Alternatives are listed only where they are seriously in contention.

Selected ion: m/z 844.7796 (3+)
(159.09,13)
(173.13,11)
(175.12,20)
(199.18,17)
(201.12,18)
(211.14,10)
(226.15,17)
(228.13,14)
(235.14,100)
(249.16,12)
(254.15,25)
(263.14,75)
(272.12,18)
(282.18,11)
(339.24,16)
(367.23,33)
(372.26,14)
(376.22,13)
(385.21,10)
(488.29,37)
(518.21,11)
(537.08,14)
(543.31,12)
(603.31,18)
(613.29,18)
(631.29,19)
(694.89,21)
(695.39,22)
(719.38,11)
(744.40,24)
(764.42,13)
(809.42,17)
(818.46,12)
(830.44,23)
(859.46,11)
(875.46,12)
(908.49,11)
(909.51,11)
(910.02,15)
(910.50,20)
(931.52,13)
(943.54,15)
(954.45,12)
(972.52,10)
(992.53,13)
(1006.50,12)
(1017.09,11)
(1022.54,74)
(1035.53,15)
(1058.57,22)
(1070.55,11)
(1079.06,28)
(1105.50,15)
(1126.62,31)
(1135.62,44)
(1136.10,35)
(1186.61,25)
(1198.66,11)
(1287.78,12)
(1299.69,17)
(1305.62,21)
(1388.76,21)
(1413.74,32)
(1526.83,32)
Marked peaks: [(173.13, "int. LS-CO"), (175.12, "y1"), (201.12, "int. LS"), (228.13, "int. LN"), (235.14, "a2"), (263.14, "b2"), (376.22, "b3"), (488.29, "y5"), (603.31, "y6"), (830.44, "y8"), (943.54, "y9"), (1006.50, "b9"), (1035.53, "y19^2"), (1058.57, "y10"), (1070.55, "y20-NH3^2"), (1079.06, "y20^2"), (1135.62, "y21^2"), (1186.61, "y11"), (1299.69, "y12"), (1413.74, "y13"), (1526.83, "y14")]
Peptide: VYLSSDDLLLNLQDLNLDGAGKR, 99%
Elemental formula: C110H182N30O38
Mass error: -2.4 ppm
Matched intensity: 44%
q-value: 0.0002
Protein: Prohibitin (Q45Q23)
Position in protein: 268-290
Observed mass: 2531.317 Da
Residues the ladder does not order: V1-Y2, S5-L9, N16-L17, G19-K22

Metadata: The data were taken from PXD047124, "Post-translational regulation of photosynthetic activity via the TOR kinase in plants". The sample under study is from Nicotiana benthamiana. Sample details: material: leaf. Protease used: trypsin. MS/MS on Q Exactive, fragmentation by HCD.